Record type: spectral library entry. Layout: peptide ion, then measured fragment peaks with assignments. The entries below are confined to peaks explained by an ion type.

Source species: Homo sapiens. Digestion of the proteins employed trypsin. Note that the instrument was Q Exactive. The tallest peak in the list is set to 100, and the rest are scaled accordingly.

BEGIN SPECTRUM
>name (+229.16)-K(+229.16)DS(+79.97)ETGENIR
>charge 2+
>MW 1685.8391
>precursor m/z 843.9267
#Mass | height | Annotation
112.087 | 5 | R-NH3 immonium
158.092 | 5 | y1-NH3
175.119 | 22 | y1
230.170 | 46 | cleaved tag
288.203 | 4 | y2
385.218 | 6 | y3-NH3
402.246 | 10 | y3
559.434 | 5 | a1
587.427 | 8 | b1
594.321 | 6 | b7-H3PO4^2
651.340 | 13 | b8-H3PO4^2
689.357 | 11 | y6
702.455 | 21 | b2
707.876 | 4 | b9-H3PO4^2
771.476 | 5 | b3-H3PO4
794.937 | 100 | prec-H3PO4^2
800.389 | 3 | y7-H2O
818.399 | 6 | y7
887.418 | 17 | y8-H3PO4
900.517 | 3 | b4-H3PO4
1002.446 | 7 | y9-H3PO4
1187.626 | 3 | b7-H3PO4
1301.673 | 5 | b8-H3PO4
END SPECTRUM
How sure: firm

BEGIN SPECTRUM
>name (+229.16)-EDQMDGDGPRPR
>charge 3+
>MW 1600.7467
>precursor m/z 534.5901
#Mass | height | Annotation
112.087 | 17 | R-NH3 immonium
155.081 | 7 | internal GP
158.092 | 23 | y1-NH3
175.119 | 64 | y1
230.170 | 72 | cleaved tag
244.092 | 6 | internal DQ
254.160 | 7 | y2-H2O
254.652 | 8 | y4-NH3^2
255.144 | 15 | y2-NH3
263.166 | 6 | y4^2
272.171 | 41 | y2
283.163 | 17 | y5-NH3^2
291.677 | 100 | y5^2
311.182 | 6 | internal GPR
331.217 | 9 | a1
359.212 | 15 | b1
377.701 | 13 | y7^2
411.245 | 12 | y3-NH3
474.239 | 59 | b2
508.299 | 9 | y4-NH3
565.319 | 35 | y5-NH3
574.303 | 12 | a3
582.346 | 11 | y5
602.297 | 44 | b3
848.364 | 11 | b5
1020.410 | 9 | b7
END SPECTRUM
How sure: firm

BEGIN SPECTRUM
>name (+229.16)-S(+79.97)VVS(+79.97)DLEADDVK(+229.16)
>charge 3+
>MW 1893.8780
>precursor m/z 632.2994
#Mass | height | Annotation
230.170 | 50 | cleaved tag
302.099 | 8 | internal ADD
376.275 | 100 | y1
397.168 | 14 | b1
398.260 | 42 | b2-H3PO4
475.343 | 62 | y2
496.234 | 9 | b2
497.328 | 6 | b3-H3PO4
567.311 | 5 | a3
590.371 | 34 | y3
595.305 | 17 | b3
664.328 | 7 | b4-H3PO4
705.399 | 36 | y4
776.436 | 17 | y5
779.352 | 79 | b5-H3PO4
877.325 | 8 | b5
892.435 | 11 | b6-H3PO4
1021.483 | 5 | b7-H3PO4
END SPECTRUM
How sure: firm